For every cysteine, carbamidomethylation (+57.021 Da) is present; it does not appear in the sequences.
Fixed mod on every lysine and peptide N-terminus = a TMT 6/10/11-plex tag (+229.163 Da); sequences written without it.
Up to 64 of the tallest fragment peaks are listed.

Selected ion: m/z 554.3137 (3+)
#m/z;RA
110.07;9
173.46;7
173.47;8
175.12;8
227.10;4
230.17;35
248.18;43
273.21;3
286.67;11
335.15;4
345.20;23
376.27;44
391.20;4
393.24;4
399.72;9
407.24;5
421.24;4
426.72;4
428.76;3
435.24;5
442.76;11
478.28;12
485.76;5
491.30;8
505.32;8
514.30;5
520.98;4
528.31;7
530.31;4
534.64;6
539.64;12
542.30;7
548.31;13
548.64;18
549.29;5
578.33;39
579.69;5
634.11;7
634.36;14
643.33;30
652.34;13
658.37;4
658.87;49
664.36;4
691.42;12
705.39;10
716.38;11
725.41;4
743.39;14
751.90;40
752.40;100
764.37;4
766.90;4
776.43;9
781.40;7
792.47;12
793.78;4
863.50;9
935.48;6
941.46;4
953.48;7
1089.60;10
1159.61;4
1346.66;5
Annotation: {"376.27": "y1", "491.30": "y2", "578.33": "y3", "691.42": "y4", "792.47": "y5", "863.50": "y6", "1089.60": "y8", "658.87": "y10++", "345.20": "b1", "286.67": "b3++", "399.72": "b5++", "435.24": "b6++", "485.76": "b7++", "542.30": "b8++", "643.33": "b10++", "781.40": "b5-NH3", "391.20": "b5-NH3++", "426.72": "b6-NH3++", "953.48": "b7-NH3", "548.31": "prec-H2O+++", "227.10": "int(PE)", "230.17": "cleaved tag", "548.64": "prec-H2O+++ iso1"}
Ranking:
#1 DARPEATISDK [high, 99%]
Modified residues: only the fixed ones
Monoisotopic mass: 1659.9197 Da
Precursor mass error: -0.3 ppm
Share of listed intensity explained: 46%
Protein match: Putative heat shock protein (CTHT_0008010, G0RZX9)

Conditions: The sample comes from Thermochaetoides thermophila. The sample: strain: CGMCC 3.17990; material: mycelium; medium: CCM medium; time: 3 days growth; temperature: 30, 50 and 55 °C mixed in one TMT set; fraction: 8. The peptides come from proteins digested with trypsin. For these measurements the instrument was Q Exactive Plus and fragmentation was done by HCD.